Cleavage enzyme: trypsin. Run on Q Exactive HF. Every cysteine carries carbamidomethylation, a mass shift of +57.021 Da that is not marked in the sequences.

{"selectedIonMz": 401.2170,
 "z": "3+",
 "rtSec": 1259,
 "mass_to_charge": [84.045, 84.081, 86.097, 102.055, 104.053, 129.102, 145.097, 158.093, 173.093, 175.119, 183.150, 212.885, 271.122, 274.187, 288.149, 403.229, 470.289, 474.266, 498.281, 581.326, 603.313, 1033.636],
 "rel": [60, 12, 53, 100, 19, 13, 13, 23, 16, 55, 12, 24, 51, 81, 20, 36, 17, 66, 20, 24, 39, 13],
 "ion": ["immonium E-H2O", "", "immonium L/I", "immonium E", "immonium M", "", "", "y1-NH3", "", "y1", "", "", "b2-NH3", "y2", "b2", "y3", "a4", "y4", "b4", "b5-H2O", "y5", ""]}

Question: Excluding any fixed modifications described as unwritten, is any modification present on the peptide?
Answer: The answer is no.

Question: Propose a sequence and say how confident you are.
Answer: MRPLTEAEVR (confident)

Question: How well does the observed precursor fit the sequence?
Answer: Theory gives m/z 401.2168; the error is then +0.6 ppm.